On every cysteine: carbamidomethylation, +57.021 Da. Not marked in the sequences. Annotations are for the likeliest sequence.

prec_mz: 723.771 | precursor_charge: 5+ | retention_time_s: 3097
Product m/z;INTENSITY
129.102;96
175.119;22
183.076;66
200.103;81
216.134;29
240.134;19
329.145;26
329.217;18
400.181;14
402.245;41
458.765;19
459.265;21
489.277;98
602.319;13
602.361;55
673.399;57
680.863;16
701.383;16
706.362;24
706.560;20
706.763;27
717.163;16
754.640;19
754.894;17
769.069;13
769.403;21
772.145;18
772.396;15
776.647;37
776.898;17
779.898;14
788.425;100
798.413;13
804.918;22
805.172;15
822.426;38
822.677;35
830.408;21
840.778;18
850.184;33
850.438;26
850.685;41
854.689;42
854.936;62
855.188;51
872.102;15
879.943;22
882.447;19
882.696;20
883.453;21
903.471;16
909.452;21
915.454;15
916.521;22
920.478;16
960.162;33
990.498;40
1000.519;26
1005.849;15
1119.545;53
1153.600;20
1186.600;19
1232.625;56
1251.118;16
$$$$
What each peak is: y1 +R = 175.119, y4 +GAV = 402.245, y5 +S = 489.277, y6 +L = 602.361, y7 +A = 673.399, y8 +D = 788.425, y9 +K = 916.521, y9 2+ = 458.765, y12 2+ +SAE = 602.319, y22 3+ = 769.069, y24 3+ +SK = 840.778, y27 3+ +TEQ = 960.162, y28 3+ +H = 1005.849, b2 +AQ = 200.103, b3 +E = 329.145, b4 +A = 400.181, y12-NH3 = 1186.600, b2-NH3 = 183.076, y9 2+ isotope = 459.265, y22 3+ isotope = 769.403
Peptide call: AQEALSHTEQSKSELSSRLDTLSAEKDALSGAVR (90%)
Elemental formula: C149H252N46O58
Cleavages seen: 15 of 33
Organism: Homo sapiens
Precursor neutral mass: 3613.819 Da
Stretches of unproven order: A1-Q2, L5-S6, T8-Q10, S11-K12, S13-L22, S23-E25, G31-V33

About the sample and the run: Species sampled: Homo sapiens. Digested with trypsin. Dissociation method: HCD.